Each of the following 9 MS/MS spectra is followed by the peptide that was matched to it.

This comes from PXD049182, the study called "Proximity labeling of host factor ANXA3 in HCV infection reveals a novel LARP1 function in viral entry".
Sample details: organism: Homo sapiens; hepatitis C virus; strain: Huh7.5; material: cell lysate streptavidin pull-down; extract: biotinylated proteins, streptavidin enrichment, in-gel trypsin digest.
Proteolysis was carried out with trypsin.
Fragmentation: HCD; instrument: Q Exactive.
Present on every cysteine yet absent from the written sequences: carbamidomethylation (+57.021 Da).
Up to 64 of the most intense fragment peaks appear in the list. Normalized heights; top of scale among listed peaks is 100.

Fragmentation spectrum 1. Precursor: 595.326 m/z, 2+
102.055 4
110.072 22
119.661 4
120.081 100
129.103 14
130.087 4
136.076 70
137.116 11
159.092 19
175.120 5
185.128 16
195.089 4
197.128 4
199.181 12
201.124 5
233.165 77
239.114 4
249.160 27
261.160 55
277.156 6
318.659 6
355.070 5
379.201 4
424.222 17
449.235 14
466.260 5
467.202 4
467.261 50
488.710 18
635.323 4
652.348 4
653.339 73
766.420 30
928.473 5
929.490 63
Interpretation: FLYIWPNAR[+10.0083]
Chance of being right: 99%
Alternatives: n/a
Peaks accounted for:
- 120.08: imm F
- 136.08: imm Y
- 159.09: imm W
- 185.13: y1
- 233.17: a2
- 249.16: int. LY-CO
- 261.16: b2
- 277.16: int. LY
- 318.66: y5-NH3^2
- 424.22: b3
- 467.26: y4
- 653.34: y5
- 766.42: y6
- 929.49: y7

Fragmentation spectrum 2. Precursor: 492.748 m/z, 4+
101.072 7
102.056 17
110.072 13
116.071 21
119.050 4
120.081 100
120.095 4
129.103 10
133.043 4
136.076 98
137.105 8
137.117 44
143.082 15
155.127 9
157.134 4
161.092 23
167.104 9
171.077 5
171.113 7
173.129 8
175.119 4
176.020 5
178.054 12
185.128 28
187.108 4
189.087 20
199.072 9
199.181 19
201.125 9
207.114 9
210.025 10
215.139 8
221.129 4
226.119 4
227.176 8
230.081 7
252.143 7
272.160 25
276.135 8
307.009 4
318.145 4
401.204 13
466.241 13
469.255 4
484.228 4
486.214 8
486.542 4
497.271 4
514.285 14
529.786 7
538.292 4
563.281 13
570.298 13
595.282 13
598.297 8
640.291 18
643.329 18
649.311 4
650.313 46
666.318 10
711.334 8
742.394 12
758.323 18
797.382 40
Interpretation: K[+8.0142]DVDEAYM[+15.9949]NK[+8.0142]VELESR[+10.0083]
Chance of being right: 99%
Alternatives: n/a
Peaks accounted for:
- 102.06: imm E
- 136.08: imm Y
- 167.10: b3-H2O^2
- 185.13: y1
- 252.14: b2
- 272.16: y2
- 401.20: y3
- 466.24: b4
- 514.29: y4
- 570.30: y9^2
- 595.28: b5
- 643.33: y5
- 666.32: b6
- 742.39: y6

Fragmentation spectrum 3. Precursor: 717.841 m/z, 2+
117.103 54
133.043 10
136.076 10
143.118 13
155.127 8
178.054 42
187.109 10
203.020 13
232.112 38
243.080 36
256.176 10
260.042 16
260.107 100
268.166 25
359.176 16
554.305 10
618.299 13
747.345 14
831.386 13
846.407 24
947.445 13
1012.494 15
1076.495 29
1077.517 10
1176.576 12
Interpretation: VCVETVESGAM[+15.9949]TK[+8.0142]
Chance of being right: 99%
Alternatives: n/a
Peaks accounted for:
- 133.04: imm C(cam)
- 155.13: y1
- 232.11: a2
- 256.18: y2
- 260.11: b2
- 359.18: b3
- 554.31: y6-CH4SO
- 618.30: y6
- 747.35: y7
- 846.41: y8
- 947.45: y9
- 1076.50: y10

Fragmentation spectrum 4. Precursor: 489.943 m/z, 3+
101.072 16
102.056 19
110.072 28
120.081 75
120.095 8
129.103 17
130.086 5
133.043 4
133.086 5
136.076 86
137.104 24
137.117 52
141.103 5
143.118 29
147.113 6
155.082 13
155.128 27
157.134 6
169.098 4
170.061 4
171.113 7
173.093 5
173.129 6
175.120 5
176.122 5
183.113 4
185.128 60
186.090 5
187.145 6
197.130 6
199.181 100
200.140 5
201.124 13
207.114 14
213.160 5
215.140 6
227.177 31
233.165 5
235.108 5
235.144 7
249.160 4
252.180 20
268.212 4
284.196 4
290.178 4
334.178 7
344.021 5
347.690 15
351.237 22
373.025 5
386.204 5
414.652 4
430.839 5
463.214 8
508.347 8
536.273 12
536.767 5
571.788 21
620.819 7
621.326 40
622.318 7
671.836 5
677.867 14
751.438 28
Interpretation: LIVAYVDDLDR[+10.0083]R[+10.0083]
Chance of being right: 99%
Alternatives: n/a
Peaks accounted for:
- 136.08: imm Y
- 143.12: int. VA-CO
- 171.11: int. VA
- 176.12: y2^2
- 185.13: y1
- 199.18: a2
- 207.11: int. AY-CO
- 213.16: int. IV
- 227.18: b2
- 235.11: int. AY
- 284.20: int. IVA
- 290.18: y4^2
- 334.18: int. VAY
- 347.69: y5^2
- 351.24: y2
- 536.27: y8^2
- 571.79: y9^2
- 621.33: y10^2
- 677.87: y11^2

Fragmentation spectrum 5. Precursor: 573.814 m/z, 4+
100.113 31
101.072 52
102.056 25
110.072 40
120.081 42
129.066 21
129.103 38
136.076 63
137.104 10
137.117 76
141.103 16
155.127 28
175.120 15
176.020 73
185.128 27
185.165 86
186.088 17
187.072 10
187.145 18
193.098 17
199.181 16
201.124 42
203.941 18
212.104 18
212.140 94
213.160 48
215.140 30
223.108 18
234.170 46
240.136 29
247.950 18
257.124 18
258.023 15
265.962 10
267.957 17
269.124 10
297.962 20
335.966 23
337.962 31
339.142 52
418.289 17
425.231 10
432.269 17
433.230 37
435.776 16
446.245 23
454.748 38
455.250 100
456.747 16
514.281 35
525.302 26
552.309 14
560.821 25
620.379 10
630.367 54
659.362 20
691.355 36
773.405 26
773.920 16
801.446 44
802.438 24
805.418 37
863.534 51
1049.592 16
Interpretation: VLAGQTLDINM[+15.9949]AGEPK[+8.0142]PDR[+10.0083]PK[+8.0142]
Chance of being right: 90%
Alternatives: n/a
Peaks accounted for:
- 101.07: imm Q
- 102.06: imm E
- 137.12: y1-H2O
- 155.13: y1
- 185.17: a2
- 213.16: b2
- 234.17: y2-H2O
- 257.12: int. AGQ
- 418.29: y3
- 432.27: y7^2
- 525.30: y9^2
- 552.31: b6-H2O
- 560.82: y10^2
- 630.37: y5
- 659.36: y12-CH4SO^2
- 691.36: y12^2
- 805.42: y14^2
- 863.53: y7
- 1049.59: y9

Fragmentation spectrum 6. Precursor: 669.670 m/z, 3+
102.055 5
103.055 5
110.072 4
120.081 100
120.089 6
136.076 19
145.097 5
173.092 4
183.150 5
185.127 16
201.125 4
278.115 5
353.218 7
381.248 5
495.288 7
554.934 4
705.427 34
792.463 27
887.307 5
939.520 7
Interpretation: ATENDIYNFFSPLNPVR[+10.0083]
Chance of being right: 90%
Alternatives: n/a
Peaks accounted for:
- 102.06: imm E
- 120.08: imm F
- 136.08: imm Y
- 145.10: a2
- 173.09: b2
- 185.13: y1
- 278.12: int. YN
- 353.22: y6^2
- 381.25: y3
- 495.29: y4
- 705.43: y6
- 792.46: y7
- 939.52: y8

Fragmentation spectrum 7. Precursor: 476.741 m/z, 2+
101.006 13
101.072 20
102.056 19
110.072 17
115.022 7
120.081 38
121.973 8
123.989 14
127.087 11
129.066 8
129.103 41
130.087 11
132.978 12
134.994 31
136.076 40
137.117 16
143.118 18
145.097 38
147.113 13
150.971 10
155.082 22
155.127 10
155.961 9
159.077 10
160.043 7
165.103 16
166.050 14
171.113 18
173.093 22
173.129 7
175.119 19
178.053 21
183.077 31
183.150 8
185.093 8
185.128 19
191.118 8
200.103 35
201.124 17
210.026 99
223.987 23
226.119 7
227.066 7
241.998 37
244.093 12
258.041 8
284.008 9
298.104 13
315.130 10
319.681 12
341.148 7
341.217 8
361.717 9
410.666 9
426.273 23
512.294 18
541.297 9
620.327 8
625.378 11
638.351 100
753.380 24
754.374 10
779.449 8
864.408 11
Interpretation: AQDPDQLR[+10.0083]
Chance of being right: 99%
Alternatives: n/a
Peaks accounted for:
- 101.07: imm Q
- 183.08: b2-NH3
- 185.13: y1
- 200.10: b2
- 298.10: b3-NH3
- 315.13: b3
- 319.68: y5^2
- 341.15: int. QDP
- 426.27: y3
- 541.30: y4
- 638.35: y5
- 753.38: y6
- 864.41: y7-NH3

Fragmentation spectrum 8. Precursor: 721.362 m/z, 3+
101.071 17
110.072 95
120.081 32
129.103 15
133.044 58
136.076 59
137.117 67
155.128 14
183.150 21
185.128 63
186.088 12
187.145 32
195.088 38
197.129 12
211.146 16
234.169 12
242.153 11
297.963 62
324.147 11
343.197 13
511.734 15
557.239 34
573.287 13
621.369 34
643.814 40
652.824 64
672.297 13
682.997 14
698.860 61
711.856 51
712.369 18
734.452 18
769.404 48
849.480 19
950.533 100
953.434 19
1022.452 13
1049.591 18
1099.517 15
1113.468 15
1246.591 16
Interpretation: K[+8.0142]PTDGASSSNCVTDISHLVR[+10.0083]
Chance of being right: 90%
Alternatives: n/a
Peaks accounted for:
- 110.07: imm H
- 133.04: imm C(cam)
- 185.13: y1
- 234.17: b2
- 557.24: b11^2
- 621.37: y5
- 734.45: y6
- 849.48: y7
- 950.53: y8
- 953.43: b10
- 1049.59: y9
- 1113.47: b11

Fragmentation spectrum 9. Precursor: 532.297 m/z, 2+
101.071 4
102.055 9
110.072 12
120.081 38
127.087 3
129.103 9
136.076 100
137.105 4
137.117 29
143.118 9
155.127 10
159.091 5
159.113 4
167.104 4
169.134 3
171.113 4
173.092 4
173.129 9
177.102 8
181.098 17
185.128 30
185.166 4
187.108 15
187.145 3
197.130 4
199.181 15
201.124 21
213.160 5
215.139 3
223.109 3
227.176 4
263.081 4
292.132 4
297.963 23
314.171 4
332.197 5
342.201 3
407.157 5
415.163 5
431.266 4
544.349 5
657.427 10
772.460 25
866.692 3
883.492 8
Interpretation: YQDILVFR[+10.0083]
Chance of being right: 99%
Alternatives: n/a
Peaks accounted for:
- 101.07: imm Q
- 120.08: imm F
- 136.08: imm Y
- 185.13: y1
- 185.17: int. LV-CO
- 199.18: int. IL-CO
- 213.16: int. LV
- 227.18: int. IL
- 292.13: b2
- 332.20: y2
- 342.20: int. DIL
- 407.16: b3
- 431.27: y3
- 544.35: y4
- 772.46: y6
- 883.49: y7-NH3